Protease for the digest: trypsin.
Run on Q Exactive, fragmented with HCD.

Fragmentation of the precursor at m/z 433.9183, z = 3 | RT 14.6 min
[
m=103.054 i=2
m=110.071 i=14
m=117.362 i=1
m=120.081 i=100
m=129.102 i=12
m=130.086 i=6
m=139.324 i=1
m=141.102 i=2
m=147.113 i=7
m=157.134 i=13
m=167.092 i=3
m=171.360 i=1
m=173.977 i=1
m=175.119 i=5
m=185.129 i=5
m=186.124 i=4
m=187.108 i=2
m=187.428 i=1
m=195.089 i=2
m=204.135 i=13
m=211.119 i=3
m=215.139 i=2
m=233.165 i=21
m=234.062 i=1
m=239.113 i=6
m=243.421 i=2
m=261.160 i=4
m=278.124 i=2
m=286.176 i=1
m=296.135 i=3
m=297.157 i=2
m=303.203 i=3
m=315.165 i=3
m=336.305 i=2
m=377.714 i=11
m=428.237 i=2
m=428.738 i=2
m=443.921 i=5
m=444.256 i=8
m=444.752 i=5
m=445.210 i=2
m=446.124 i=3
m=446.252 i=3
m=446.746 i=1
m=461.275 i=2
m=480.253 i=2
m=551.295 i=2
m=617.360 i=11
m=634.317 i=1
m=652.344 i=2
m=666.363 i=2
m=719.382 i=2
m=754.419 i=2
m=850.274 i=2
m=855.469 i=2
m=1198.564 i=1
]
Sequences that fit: {"FLAITHGVSAVGK": "firm, 99%"}
Mods: none
Calculated mass: 1298.7347 Da
Mass error: -1.2 ppm
Backbone bonds with an ion: 8 of 12
Neutral mass: 1298.733 Da
Annotated peaks: 120.08 (imm F); 233.17 (a2); 110.07 (imm H); 157.13 (LA-CO internal); 204.14 (y2); 129.10 (y1-H2O); 617.36 (y7); 377.71 (y8^2); 147.11 (y1); 239.11 (TH internal); 130.09 (y1-NH3); 185.13 (LA internal); 186.12 (y2-H2O); 261.16 (b2); 303.20 (y3); 315.17 (GVSA internal); 296.14 (THG internal); 211.12 (TH-CO internal); 167.09 (HG-CO internal); 428.74 (y9^2+i); 855.47 (y9); 215.14 (IT internal); 195.09 (HG internal); 428.24 (y9^2); 187.11 (y2-NH3); 461.28 (y5); 754.42 (y8); 278.12 (THG-H2O internal); 286.18 (y3-NH3)